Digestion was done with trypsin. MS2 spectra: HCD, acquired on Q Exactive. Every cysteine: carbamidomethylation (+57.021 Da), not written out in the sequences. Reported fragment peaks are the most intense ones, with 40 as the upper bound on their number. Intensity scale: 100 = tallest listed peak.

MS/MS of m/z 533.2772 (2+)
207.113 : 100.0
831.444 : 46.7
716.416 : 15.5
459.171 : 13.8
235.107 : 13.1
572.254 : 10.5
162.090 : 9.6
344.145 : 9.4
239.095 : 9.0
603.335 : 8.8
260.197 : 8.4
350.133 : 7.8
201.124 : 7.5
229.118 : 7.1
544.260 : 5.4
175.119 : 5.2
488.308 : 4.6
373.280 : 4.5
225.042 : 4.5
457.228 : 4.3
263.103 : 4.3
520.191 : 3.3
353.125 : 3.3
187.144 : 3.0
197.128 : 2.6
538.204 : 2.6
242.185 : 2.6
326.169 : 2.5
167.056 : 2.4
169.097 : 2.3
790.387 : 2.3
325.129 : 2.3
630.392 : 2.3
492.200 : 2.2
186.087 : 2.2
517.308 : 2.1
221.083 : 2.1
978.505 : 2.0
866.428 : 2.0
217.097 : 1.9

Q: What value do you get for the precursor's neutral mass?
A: 1064.540 Da. Working: subtract the proton mass 1.00728 from the m/z, then multiply by 2.

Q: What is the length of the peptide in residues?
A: 9 amino acid residues.

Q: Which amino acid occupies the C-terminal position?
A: K (lysine).

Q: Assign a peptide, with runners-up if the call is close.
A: SFDLDDLLK
Estimated confidence: almost certain, 99%

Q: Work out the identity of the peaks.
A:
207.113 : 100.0 [a2]
831.444 : 46.7 [y7]
716.416 : 15.5 [y6]
459.171 : 13.8 [DLDD internal]
235.107 : 13.1 [b2]
572.254 : 10.5 [?]
162.090 : 9.6 [?]
344.145 : 9.4 [DLD internal]
239.095 : 9.0 [?]
603.335 : 8.8 [y5]
260.197 : 8.4 [y2]
350.133 : 7.8 [b3]
201.124 : 7.5 [DL-CO internal]
229.118 : 7.1 [DL internal]
544.260 : 5.4 [?]
175.119 : 5.2 [?]
488.308 : 4.6 [y4]
373.280 : 4.5 [y3]
225.042 : 4.5 [?]
457.228 : 4.3 [LDDL internal]
263.103 : 4.3 [FD internal]
520.191 : 3.3 [?]
353.125 : 3.3 [?]
187.144 : 3.0 [?]
197.128 : 2.6 [?]
538.204 : 2.6 [?]
242.185 : 2.6 [y2-H2O]
326.169 : 2.5 [?]
167.056 : 2.4 [?]
169.097 : 2.3 [?]
790.387 : 2.3 [?]
325.129 : 2.3 [?]
630.392 : 2.3 [?]
492.200 : 2.2 [?]
186.087 : 2.2 [?]
517.308 : 2.1 [?]
221.083 : 2.1 [?]
978.505 : 2.0 [y8]
866.428 : 2.0 [?]
217.097 : 1.9 [b2-H2O]

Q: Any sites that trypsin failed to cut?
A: None present.